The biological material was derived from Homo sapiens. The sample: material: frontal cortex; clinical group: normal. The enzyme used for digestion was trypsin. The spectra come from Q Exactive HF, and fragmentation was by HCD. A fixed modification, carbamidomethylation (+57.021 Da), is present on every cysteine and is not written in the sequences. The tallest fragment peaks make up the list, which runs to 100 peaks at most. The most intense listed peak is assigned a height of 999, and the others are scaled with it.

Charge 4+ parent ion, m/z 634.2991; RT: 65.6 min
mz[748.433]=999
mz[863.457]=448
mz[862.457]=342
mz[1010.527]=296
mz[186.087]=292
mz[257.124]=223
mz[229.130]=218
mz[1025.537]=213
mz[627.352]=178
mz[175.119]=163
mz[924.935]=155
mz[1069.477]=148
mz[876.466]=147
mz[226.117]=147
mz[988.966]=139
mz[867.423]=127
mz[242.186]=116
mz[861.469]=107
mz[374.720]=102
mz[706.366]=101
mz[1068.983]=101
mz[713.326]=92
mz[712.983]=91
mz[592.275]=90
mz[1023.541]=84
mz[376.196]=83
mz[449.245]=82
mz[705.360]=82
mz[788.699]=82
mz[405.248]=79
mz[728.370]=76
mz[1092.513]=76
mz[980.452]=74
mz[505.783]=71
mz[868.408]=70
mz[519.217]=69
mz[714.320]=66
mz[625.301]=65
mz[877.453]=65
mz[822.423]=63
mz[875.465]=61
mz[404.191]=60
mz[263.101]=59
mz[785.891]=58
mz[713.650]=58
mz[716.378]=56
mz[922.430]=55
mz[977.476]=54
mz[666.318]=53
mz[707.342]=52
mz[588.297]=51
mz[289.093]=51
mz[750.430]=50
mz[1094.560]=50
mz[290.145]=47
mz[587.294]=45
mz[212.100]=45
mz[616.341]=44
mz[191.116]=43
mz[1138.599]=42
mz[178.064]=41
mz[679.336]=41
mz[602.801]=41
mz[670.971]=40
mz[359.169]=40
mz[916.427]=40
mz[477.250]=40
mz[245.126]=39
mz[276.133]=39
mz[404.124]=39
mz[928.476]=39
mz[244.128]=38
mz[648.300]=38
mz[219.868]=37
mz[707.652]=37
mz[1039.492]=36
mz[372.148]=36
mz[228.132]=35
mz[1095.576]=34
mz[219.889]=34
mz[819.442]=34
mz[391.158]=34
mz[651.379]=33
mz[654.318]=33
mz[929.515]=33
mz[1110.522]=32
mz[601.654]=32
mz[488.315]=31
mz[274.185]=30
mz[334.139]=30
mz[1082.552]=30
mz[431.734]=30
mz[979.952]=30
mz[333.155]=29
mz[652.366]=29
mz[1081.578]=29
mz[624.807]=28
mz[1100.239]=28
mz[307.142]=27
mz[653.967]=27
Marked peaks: 175.119 y1 +R; 822.423 y8; 627.352 y11(2+) +KRF; 728.370 y13(2+) +SD; 785.891 y14(2+) +D; 867.423 y15(2+) +Y; 924.935 y16(2+) +D; 988.966 y17(2+) +Q; 1068.983 y18(2+) +C; 712.983 y18(3+); 788.699 y21(3+) +GGI; 228.132 b3 +AVG; 229.130 y2-NH3; 916.427 y16-NH3(2+); 979.952 y17-H2O(2+); 980.452 y17-NH3(2+); 1069.477 y18(2+) isotope
Putative peptide: AVGGICQDYDSDKRFPAFGFGAR
How sure: 90%
Modifications: only the fixed ones
Precursor mass error: -5.3 ppm
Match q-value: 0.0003
Protein's organism: Homo sapiens
Likely interfering peptide: AGGAFDPYTLVR, 2+, precursor 633.83. Ions: 186.087 b3; 257.124 b4; 274.185 y2; 404.191 b5; 488.315 y4; 519.217 b6; 651.379 y5; 748.433 y6; 863.457 y7; 1010.527 y8